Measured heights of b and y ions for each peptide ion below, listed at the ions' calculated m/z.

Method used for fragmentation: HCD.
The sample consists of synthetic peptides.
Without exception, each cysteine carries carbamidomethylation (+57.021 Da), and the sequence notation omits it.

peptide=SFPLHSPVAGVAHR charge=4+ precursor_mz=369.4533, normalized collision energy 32
156.593|8 <y(2)++>
175.119|44 <y(1)>
192.111|14 <y(3)++>
235.108|14 <b(2)>
241.645|8 <y(4)++>
269.493|3 <y(8)+++>
270.156|14 <y(5)++>
305.675|11 <y(6)++>
312.178|28 <y(2)>
355.209|3 <y(7)++>
383.215|94 <y(3)>
403.735|6 <y(8)++>
482.283|19 <y(4)>
539.305|86 <y(5)>
610.342|100 <y(6)>
709.410|14 <y(7)>
806.463|17 <y(8)>
893.495|6 <y(9)>

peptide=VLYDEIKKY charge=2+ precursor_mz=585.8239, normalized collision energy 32
182.081|11 <y(1)>
213.160|52 <b(2)>
310.176|26 <y(2)>
438.271|35 <y(3)>
479.748|38 <y(7)++>
491.250|3 <b(4)>
536.290|28 <y(8)++>
551.355|11 <y(4)>
620.293|5 <b(5)>
680.398|16 <y(5)>
795.425|50 <y(6)>
958.488|100 <y(7)>
989.567|3 <b(8)>
1071.572|22 <y(8)>

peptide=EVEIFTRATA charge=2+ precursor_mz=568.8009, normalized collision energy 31
191.103|4 <y(2)>
229.118|23 <b(2)>
333.682|3 <y(6)++>
358.161|18 <b(3)>
390.224|2 <y(7)++>
418.241|8 <y(4)>
519.289|34 <y(5)>
666.357|100 <y(6)>
779.441|42 <y(7)>
908.484|57 <y(8)>
1007.552|2 <y(9)>

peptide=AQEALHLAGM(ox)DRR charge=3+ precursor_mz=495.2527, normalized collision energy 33
166.114|23 <y(2)++>
175.119|20 <y(1)>
200.103|53 <b(2)>
329.146|12 <b(3)>
331.220|35 <y(2)>
361.174|5 <y(6)++>
400.183|4 <b(4)>
417.716|12 <y(7)++>
446.238|3 <b(9)++>
486.246|32 <y(8)++>
542.788|23 <y(9)++>
577.269|3 <b(11)++>
578.306|41 <y(10)++>
642.828|100 <y(11)++>
650.304|3 <y(5)>
706.857|7 <y(12)++>
721.341|9 <y(6)>
834.425|1 <y(7)>

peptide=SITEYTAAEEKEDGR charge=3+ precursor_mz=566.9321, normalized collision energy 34
175.119|24 <y(1)>
201.123|65 <b(2)>
232.140|98 <y(2)>
302.171|12 <b(3)>
302.656|3 <y(5)++>
347.167|18 <y(3)>
367.177|5 <y(6)++>
431.214|2 <b(4)>
431.699|4 <y(7)++>
467.217|32 <y(8)++>
476.210|25 <y(4)>
502.736|48 <y(9)++>
553.260|64 <y(10)++>
604.305|34 <y(5)>
634.791|100 <y(11)++>
699.313|28 <y(12)++>
733.348|35 <y(6)>
749.836|74 <y(13)++>
837.399|2 <b(8)>
862.390|45 <y(7)>
933.427|75 <y(8)>
1004.464|62 <y(9)>
1105.512|46 <y(10)>
1268.575|28 <y(11)>

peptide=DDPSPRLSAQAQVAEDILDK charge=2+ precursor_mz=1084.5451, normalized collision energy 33
147.113|10 <y(1)>
262.140|26 <y(2)>
328.114|1 <b(3)>
375.224|24 <y(3)>
488.308|16 <y(4)>
534.259|3 <b(10)++>
569.778|4 <b(11)++>
603.335|9 <y(5)>
633.807|11 <b(12)++>
683.341|8 <b(13)++>
732.377|7 <y(6)>
783.381|2 <b(15)++>
803.415|9 <y(7)>
877.476|5 <y(16)++>
902.483|5 <y(8)>
939.453|3 <b(9)>
969.518|100 <y(18)++>
1027.032|5 <y(19)++>
1067.512|6 <b(10)>
1101.579|2 <y(10)>
1138.549|4 <b(11)>
1229.637|1 <y(11)>
1266.607|9 <b(12)>
1365.676|4 <b(13)>
1680.782|2 <b(16)>

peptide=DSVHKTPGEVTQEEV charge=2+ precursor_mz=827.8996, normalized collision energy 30
118.086|18 <y(1)>
203.066|6 <b(2)>
247.129|8 <y(2)>
302.135|2 <b(3)>
376.171|18 <y(3)>
383.198|16 <b(7)++>
439.194|52 <b(4)>
476.230|13 <b(9)++>
504.230|14 <y(4)>
525.764|26 <b(10)++>
567.289|76 <b(5)>
576.288|29 <b(11)++>
605.278|16 <y(5)>
640.318|56 <b(12)++>
668.336|100 <b(6)>
677.336|21 <y(12)++>
704.346|5 <y(6)>
704.839|93 <b(13)++>
726.870|5 <y(13)++>
765.389|5 <b(7)>
769.360|70 <b(14)++>
770.386|5 <y(14)++>
822.410|5 <b(8)>
951.453|30 <b(9)>
987.463|33 <y(9)>
1050.521|46 <b(10)>
1088.511|10 <y(10)>
1151.569|21 <b(11)>
1216.606|15 <y(11)>
1279.628|13 <b(12)>
1353.664|5 <y(12)>
1408.670|5 <b(13)>

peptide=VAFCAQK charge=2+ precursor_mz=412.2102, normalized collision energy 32
147.113|15 <y(1)>
171.113|49 <b(2)>
275.171|24 <y(2)>
318.181|2 <b(3)>
327.157|10 <y(5)++>
346.208|53 <y(3)>
506.239|63 <y(4)>
653.308|100 <y(5)>
724.345|85 <y(6)>

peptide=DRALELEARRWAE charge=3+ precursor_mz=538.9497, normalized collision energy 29
148.060|9 <y(1)>
219.098|4 <y(2)>
272.135|3 <b(2)>
394.712|100 <y(6)++>
456.257|3 <b(4)>
515.775|45 <y(8)++>
561.278|3 <y(4)>
580.296|4 <y(9)++>
585.299|30 <b(5)>
605.836|3 <b(10)++>
636.838|8 <y(10)++>
672.357|26 <y(11)++>
698.383|5 <b(6)>
827.426|26 <b(7)>

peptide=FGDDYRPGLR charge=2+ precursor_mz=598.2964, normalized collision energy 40
175.119|45 <y(1)>
205.097|12 <b(2)>
288.203|2 <y(2)>
299.693|4 <y(5)++>
320.124|7 <b(3)>
345.224|4 <y(3)>
381.224|100 <y(6)++>
435.151|7 <b(4)>
438.738|14 <y(7)++>
442.277|76 <y(4)>
496.251|1 <y(8)++>
524.762|3 <y(9)++>
754.315|5 <b(6)>
908.390|2 <b(8)>
1021.474|1 <b(9)>

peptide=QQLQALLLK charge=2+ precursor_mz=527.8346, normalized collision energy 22
147.113|40 <y(1)>
257.124|24 <b(2)>
260.197|39 <y(2)>
343.234|4 <y(6)++>
370.208|15 <b(3)>
373.281|49 <y(3)>
399.776|38 <y(7)++>
463.805|2 <y(8)++>
486.365|38 <y(4)>
498.267|2 <b(4)>
557.402|100 <y(5)>
569.304|1 <b(5)>
682.388|2 <b(6)>
685.461|74 <y(6)>
795.472|4 <b(7)>
798.545|71 <y(7)>
908.556|3 <b(8)>
926.603|4 <y(8)>

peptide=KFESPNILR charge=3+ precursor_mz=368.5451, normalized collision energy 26
175.119|45 <y(1)>
201.147|5 <y(3)++>
276.171|10 <b(2)>
288.203|100 <y(2)>
306.695|13 <y(5)++>
350.211|2 <y(6)++>
401.287|66 <y(3)>
405.213|25 <b(3)>
492.245|66 <b(4)>
515.330|38 <y(4)>
589.298|9 <b(5)>
612.383|6 <y(5)>
703.341|26 <b(6)>

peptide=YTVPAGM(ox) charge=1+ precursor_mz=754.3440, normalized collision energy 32
166.053|5 <y(1)>
223.075|27 <y(2)>
265.118|3 <b(2)>
294.112|11 <y(3)>
391.165|100 <y(4)>
490.233|7 <y(5)>